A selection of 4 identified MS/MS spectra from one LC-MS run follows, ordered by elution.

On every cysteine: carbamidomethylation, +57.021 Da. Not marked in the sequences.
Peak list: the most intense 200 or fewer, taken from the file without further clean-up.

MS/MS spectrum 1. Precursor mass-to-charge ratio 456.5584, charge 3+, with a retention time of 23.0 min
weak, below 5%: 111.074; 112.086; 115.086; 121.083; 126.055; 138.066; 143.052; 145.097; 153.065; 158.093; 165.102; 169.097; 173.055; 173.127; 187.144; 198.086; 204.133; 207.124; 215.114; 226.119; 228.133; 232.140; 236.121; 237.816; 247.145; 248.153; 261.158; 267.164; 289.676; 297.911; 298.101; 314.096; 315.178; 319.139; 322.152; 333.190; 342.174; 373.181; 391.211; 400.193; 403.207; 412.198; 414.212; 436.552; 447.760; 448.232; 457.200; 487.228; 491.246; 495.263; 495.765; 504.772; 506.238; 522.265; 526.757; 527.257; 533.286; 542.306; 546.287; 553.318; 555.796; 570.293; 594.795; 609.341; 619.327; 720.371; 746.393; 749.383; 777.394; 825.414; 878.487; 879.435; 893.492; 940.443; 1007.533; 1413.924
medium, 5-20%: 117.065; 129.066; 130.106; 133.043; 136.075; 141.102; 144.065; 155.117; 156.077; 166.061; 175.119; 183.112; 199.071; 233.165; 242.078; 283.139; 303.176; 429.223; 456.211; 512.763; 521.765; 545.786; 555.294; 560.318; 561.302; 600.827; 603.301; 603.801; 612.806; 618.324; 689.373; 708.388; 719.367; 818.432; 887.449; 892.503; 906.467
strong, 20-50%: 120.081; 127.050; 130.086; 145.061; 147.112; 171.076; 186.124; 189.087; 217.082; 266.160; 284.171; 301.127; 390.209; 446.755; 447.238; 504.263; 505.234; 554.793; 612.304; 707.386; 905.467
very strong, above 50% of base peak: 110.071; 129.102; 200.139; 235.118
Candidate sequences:
1. (carb)-TDTDGKFLYHK [99%]
Explained intensity: 46% | From protein: Protein AMBP (AMBP, P02760) | Residues: 101-111
Assigned peaks:
110.071 → Imm-H
111.074 → Imm-H M+1
117.065 → a1
120.081 → Imm-F
121.083 → Imm-F M+1
129.102 → y1-H2O
130.086 → y1-NH3
130.106 → y1-H2O M+1
136.075 → Imm-Y
145.061 → b1
147.112 → y1
242.078 → b2-H2O
266.160 → y2-H2O
267.164 → y2-H2O M+1
284.171 → y2
333.190 → int GKF
414.212 → int LYH
429.223 → y3-H2O
446.755 → y7++
447.238 → y3
495.263 → y8-H2O++
495.765 → y8-H2O++ M+1
504.263 → y8++
542.306 → y4-H2O
545.786 → y9-H2O++
546.287 → y9-H2O++ M+1
554.793 → y9++
555.294 → y9++ M+1
555.796 → y9++ M+2
560.318 → y4
603.301 → y10-H2O++
603.801 → y10-H2O++ M+1
612.304 → y10++
612.806 → y10++ M+1
707.386 → y5
708.388 → y5 M+1
892.503 → y7
1007.533 → y8

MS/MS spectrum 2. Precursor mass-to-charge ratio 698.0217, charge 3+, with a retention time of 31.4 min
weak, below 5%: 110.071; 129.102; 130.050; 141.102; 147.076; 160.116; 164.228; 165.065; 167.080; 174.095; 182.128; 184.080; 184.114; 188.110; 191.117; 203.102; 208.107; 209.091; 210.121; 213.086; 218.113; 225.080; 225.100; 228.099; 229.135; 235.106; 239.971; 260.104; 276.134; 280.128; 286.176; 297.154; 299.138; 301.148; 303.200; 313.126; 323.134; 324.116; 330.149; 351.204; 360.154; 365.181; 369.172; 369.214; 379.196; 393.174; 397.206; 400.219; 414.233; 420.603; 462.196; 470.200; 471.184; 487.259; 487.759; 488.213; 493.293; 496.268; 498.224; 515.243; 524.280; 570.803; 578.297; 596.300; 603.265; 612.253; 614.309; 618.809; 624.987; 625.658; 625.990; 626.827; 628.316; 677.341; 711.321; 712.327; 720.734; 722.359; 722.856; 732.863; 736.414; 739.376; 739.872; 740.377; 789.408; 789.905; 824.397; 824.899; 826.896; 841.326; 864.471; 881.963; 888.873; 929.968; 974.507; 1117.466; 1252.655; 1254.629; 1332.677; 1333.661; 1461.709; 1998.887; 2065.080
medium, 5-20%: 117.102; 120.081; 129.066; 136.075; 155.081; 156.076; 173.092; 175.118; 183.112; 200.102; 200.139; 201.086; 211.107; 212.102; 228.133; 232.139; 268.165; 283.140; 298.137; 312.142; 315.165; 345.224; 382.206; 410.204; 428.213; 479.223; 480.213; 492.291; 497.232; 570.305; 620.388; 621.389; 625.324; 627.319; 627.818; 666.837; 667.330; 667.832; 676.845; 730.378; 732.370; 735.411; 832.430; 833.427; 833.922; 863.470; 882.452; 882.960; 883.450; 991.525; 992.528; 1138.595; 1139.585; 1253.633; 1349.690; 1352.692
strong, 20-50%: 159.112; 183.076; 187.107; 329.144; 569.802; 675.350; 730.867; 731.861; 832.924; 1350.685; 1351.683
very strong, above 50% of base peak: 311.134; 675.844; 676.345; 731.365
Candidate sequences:
1. EAQVSVQPN(deam)FQQDKFLGR [99%]
Explained intensity: 75% | From protein: Prostaglandin-H2 D-isomerase (PTGDS, P41222) | Residues: 25-42
Assigned peaks:
120.081 → Imm-F
159.112 → int VS-CO
160.116 → int VS-CO M+1
173.092 → a2
174.095 → a2 M+1
175.118 → y1
183.076 → b2-H2O
184.080 → b2-H2O M+1
187.107 → int VS
188.110 → int VS M+1
200.102 → int AQ
200.139 → int QV-CO
201.086 → b2
213.086 → int PN(deam)
228.133 → int QV
229.135 → int QV M+1
232.139 → y2
268.165 → int VSV-H2O
276.134 → int FQ
286.176 → int VSV
297.154 → int QVS-H2O
301.148 → a3
311.134 → b3-H2O
315.165 → int QVS
329.144 → b3
330.149 → b3 M+1
345.224 → y3
360.154 → int PN(deam)F
400.219 → a4
410.204 → b4-H2O
414.233 → int QVSV
428.213 → b4
487.259 → y8-H2O++
487.759 → y8-NH3++
488.213 → int QPN(deam)F
492.291 → y4
493.293 → y4 M+1
496.268 → y8++
497.232 → b5-H2O
498.224 → b5-NH3
515.243 → b5
569.802 → y9++
570.305 → y9++ M+1
570.803 → y9++ M+2
596.300 → b6-H2O
614.309 → b6
618.809 → y10-NH3++
620.388 → y5
621.389 → y5 M+1
627.319 → y10++
627.818 → y10++ M+1
628.316 → y10++ M+2
666.837 → y11-H2O++
667.330 → y11-NH3++
667.832 → y11-NH3++ M+1
675.844 → y11++
676.345 → y11++ M+1
676.845 → y11++ M+2
677.341 → y11++ M+3
730.867 → y12-H2O++
731.365 → y12-NH3++
731.861 → y12-NH3++ M+1
735.411 → y6
736.414 → y6 M+1
739.872 → y12++
740.377 → y12++ M+1
789.408 → y13++
789.905 → y13++ M+1
824.397 → y14-NH3++
824.899 → y14-NH3++ M+1
832.924 → y14++
833.427 → y14++ M+1
833.922 → y14++ M+2
863.470 → y7
864.471 → y7 M+1
882.452 → y15++
882.960 → y15++ M+1
974.507 → y8-NH3
991.525 → y8
992.528 → y8 M+1
1138.595 → y9
1253.633 → y10
1254.629 → y10 M+1
1332.677 → y11-H2O
1333.661 → y11-NH3
1350.685 → y11
1351.683 → y11 M+1
1352.692 → y11 M+2
1461.709 → y12-NH3

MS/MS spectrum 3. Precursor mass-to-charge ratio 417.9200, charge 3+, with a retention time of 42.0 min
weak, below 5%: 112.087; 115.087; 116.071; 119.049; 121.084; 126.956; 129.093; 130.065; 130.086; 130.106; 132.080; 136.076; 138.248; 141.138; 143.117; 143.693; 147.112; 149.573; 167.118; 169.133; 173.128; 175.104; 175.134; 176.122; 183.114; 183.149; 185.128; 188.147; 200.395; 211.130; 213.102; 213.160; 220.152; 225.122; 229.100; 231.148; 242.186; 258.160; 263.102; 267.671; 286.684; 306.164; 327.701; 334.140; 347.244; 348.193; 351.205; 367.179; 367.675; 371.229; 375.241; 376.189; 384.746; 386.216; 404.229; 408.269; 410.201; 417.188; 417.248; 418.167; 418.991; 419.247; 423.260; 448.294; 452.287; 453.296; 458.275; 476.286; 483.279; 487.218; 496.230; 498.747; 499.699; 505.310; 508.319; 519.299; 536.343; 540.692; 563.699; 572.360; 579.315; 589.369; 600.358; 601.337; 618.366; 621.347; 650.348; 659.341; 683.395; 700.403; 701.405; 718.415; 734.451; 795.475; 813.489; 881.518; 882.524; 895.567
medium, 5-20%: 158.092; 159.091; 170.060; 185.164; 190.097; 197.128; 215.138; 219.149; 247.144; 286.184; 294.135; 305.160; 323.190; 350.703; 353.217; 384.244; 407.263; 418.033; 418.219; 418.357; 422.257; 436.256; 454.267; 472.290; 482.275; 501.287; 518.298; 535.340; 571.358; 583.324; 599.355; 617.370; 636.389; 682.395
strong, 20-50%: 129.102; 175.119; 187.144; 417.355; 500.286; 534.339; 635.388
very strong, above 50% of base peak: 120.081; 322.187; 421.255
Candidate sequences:
1. ELKFVTLVFR [99%]
Explained intensity: 60% | From protein: Prostatic acid phosphatase (ACP3, P15309) | Residues: 34-43
Assigned peaks:
112.087 → Imm-R-NH3
120.081 → Imm-F
121.084 → Imm-F M+1
158.092 → y1-NH3
175.119 → y1
176.122 → y1 M+1
185.164 → int LV-CO
211.130 → y3++
213.160 → int LV
215.138 → a2
219.149 → int FV-CO
220.152 → int FV-CO M+1
225.122 → b2-H2O
242.186 → int LK
247.144 → int FV
267.671 → y4++
305.160 → y2-NH3
306.164 → y2-NH3 M+1
322.187 → y2
323.190 → y2 M+1
348.193 → int FVT
350.703 → b6-H2O++
351.205 → b6-H2O++ M+1
353.217 → b3-H2O
371.229 → b3
375.241 → int KFV
404.229 → y3-NH3
421.255 → y3
422.257 → y3 M+1
423.260 → y3 M+2
476.286 → int KFVT
500.286 → b4-H2O
501.287 → b4-H2O M+1
505.310 → y8++
518.298 → b4
519.299 → b4 M+1
534.339 → y4
535.340 → y4 M+1
536.343 → y4 M+2
589.369 → a5
599.355 → b5-H2O
600.358 → b5-H2O M+1
617.370 → b5
635.388 → y5
636.389 → y5 M+1
700.403 → b6-H2O
701.405 → b6-H2O M+1
718.415 → b6
734.451 → y6
813.489 → b7-H2O
881.518 → y7
882.524 → y7 M+1

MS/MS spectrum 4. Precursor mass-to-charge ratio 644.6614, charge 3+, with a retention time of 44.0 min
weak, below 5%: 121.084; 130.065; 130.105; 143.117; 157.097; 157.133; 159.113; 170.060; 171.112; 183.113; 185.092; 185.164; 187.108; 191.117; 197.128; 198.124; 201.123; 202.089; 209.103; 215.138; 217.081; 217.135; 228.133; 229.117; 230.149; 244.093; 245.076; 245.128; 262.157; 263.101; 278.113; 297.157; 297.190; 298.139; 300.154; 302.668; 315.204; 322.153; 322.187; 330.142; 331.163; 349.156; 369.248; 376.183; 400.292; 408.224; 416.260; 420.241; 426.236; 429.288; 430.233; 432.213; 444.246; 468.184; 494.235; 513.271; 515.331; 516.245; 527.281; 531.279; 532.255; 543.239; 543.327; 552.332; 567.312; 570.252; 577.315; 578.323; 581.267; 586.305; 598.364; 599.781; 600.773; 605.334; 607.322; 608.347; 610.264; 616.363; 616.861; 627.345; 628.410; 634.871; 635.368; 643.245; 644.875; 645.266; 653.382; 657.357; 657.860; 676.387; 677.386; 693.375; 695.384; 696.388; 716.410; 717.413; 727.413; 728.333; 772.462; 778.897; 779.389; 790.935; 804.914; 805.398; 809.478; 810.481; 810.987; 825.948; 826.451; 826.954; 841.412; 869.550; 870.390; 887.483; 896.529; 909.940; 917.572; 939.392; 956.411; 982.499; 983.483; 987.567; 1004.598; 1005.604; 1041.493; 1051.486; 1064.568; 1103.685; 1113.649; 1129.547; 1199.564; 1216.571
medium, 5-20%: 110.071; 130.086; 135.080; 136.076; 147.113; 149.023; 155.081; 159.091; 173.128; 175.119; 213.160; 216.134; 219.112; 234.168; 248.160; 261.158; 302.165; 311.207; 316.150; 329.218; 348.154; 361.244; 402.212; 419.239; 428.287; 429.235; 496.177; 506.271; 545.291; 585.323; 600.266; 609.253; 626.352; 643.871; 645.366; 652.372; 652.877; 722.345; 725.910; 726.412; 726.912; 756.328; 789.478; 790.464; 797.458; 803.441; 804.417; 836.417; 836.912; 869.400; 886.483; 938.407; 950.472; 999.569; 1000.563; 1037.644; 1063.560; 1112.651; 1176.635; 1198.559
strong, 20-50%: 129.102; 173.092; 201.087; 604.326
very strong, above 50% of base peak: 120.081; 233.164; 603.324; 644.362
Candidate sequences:
1. LFDGDAHLLM(ox)SIPSPFR [99%]
Explained intensity: 38% | From protein: IgGFc-binding protein (FCGBP, Q9Y6R7) | Residues: 4963-4979
Assigned peaks:
110.071 → Imm-H
120.081 → Imm-F
121.084 → Imm-F M+1
157.097 → int PS-CO
173.128 → int SI-CO
175.119 → y1
183.113 → int SI-H2O
185.092 → int PS
201.123 → int SI
209.103 → int AH
233.164 → a2
234.168 → a2 M+1
244.093 → int GDA
245.128 → y4-NH3++
261.158 → b2
263.101 → int FD
302.165 → y5++
302.668 → y5++ M+1
322.187 → y2
376.183 → b3
402.212 → y3-NH3
419.239 → y3
420.241 → y3 M+1
506.271 → y4
585.323 → y5-H2O
586.305 → y5-NH3
599.781 → b11-H2O++
603.324 → y5
604.326 → y5 M+1
605.334 → y5 M+2
657.357 → y11++
657.860 → y11++ M+1
716.410 → y6
717.413 → y6 M+1
728.333 → a7
756.328 → b7
778.897 → y14++
803.441 → y7
836.417 → y15++
836.912 → y15++ M+1
869.400 → b8
909.940 → y16++
950.472 → y8
982.499 → b9
1063.560 → y9
1064.568 → y9 M+1
1129.547 → b10
1176.635 → y10
1198.559 → b11-H2O
1199.564 → b11-H2O M+1
1216.571 → b11

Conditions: The sample under study is from Homo sapiens. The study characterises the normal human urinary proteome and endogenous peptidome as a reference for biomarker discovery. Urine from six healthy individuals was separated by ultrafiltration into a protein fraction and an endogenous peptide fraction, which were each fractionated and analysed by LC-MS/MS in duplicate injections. Experimental condition: material: urine; clinical group: healthy; extract: protein fraction (ultrafiltration retentate, digested); fraction: fraction 6; method: LC-MS/MS, Q Exactive. Fragmentation was carried out by HCD.